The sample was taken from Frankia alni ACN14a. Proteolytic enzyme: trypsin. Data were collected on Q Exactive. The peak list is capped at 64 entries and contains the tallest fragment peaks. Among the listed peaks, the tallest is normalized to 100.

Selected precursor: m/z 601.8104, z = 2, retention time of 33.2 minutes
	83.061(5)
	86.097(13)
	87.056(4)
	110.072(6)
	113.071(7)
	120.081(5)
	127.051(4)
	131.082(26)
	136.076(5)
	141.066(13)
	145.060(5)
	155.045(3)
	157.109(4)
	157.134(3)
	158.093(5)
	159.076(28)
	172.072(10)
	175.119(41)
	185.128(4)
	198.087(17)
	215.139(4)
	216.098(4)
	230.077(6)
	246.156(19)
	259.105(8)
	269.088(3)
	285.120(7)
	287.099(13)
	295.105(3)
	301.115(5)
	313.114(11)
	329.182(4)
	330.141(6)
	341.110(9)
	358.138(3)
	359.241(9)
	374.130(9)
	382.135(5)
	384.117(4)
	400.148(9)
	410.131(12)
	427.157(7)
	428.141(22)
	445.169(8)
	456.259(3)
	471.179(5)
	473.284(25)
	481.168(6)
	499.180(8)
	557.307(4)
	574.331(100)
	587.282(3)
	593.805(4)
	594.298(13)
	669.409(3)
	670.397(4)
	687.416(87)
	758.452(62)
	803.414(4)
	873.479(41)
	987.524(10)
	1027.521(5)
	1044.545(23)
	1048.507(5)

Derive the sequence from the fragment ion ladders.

The precursor sits at m/z 601.8104 with charge 2+, so the neutral mass is 1201.606 Da.

For the y series, read from the C-terminus and start from water plus a proton (19.018):
y1 175.119: +156.101 = R
y2 246.156: +71.037 = A
y3 359.241: +113.085 = L/I
y4 473.284: +114.043 = N
y5 574.331: +101.047 = T
y6 687.416: +113.085 = L/I
y7 758.452: +71.036 = A
y8 873.479: +115.027 = D
y9 987.524: +114.045 = N
y10 1044.545: +57.021 = G
The gap from the last y ion to the whole peptide (MH+) is 158.07, which corresponds to tentatively A + S, or G + T, order unknown

We read the b series from the N-terminus, starting from a proton (1.007):
b2 159.076: +158.069 = tentatively A + S, or G + T, order unknown
b3 216.098: +57.022 = G
b4 330.141: +114.043 = N
b5 445.169: +115.028 = D

Putting the steps together: (158.069 Da)GNDALTNLAR. This is not a full sequence. L = Leu or Ile.

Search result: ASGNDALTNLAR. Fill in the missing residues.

158.069 = AS (calculated 158.069)
Total: 1201.605 Da calculated, 1201.606 Da from the precursor.

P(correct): 0.99
Interpreted peaks:
86.097,imm. L/I
87.056,imm. N
127.051,internal SG-H2O
131.082,a2
141.066,b2-H2O
145.060,internal SG
157.109,y1-H2O
157.134,internal AL-CO
158.093,y1-NH3
159.076,b2
172.072,internal GN
175.119,y1
185.128,internal AL
198.087,b3-H2O
215.139,internal LT
216.098,b3
230.077,internal ND
246.156,y2
259.105,internal SGN
287.099,internal GND
301.115,internal NDA
313.114,b4-NH3
329.182,internal LTN
330.141,b4
358.138,internal GNDA
359.241,y3
374.130,internal SGND
427.157,b5-H2O
428.141,b5-NH3
445.169,b5
456.259,y4-NH3
473.284,y4
499.180,b6-NH3
557.307,y5-NH3
574.331,y5
669.409,y6-H2O
687.416,y6
758.452,y7
873.479,y8
987.524,y9
1027.521,y10-NH3
1044.545,y10